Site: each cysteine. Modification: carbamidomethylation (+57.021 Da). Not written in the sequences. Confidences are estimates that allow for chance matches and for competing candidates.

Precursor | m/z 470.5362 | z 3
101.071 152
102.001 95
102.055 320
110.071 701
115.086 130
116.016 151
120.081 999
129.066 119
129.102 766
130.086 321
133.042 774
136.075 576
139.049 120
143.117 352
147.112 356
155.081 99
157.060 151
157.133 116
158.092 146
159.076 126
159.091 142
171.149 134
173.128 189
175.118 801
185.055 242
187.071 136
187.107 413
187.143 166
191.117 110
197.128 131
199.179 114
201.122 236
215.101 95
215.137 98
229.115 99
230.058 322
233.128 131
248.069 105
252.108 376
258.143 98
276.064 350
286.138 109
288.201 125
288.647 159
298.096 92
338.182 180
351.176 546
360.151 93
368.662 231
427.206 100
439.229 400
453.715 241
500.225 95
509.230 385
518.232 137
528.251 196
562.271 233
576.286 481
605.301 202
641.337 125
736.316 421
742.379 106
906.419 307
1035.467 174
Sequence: CDVEGLCHTYR [99%]
Modified residues: only the fixed ones
Molecular formula: C57H88N18O20S2
Explained intensity: 51%
Backbone bonds with an ion: 8 of 10
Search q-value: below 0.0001
Interpreted peaks: y1+ +R 175.118, y2+ +Y 338.182, y3+ +T 439.229, y4+ +H 576.286, y4++ 288.647, y5+ +C 736.316, y5++ 368.662, y7+ +GL 906.419, y7++ 453.715, y8+ +E 1035.467, y8++ 518.232, b2+ +CD 276.064, y1-NH3+ 158.092, y5-NH3++ 360.151, y8-H2O++ 509.230, a1+ 133.042, a2+ 248.069, int(EG-CO) 159.076, int(EG) 187.071, int(DV-CO) 187.107, int(VE-CO) 201.122, int(DV) 215.101, int(VE) 229.115, int(VEG) 286.138, int(CH) 298.096, immonium E 102.055, immonium H 110.071, immonium Y 136.075

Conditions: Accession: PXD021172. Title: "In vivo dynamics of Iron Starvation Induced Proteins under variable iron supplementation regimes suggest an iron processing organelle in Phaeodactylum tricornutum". Sampled organism(s): Phaeodactylum tricornutum. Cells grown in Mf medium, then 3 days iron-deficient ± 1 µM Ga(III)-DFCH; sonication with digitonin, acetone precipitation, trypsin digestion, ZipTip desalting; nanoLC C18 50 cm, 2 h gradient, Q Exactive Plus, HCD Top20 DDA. Sample details: material: cells. The peptides result from digestion with trypsin. For these measurements the instrument was Q Exactive Plus.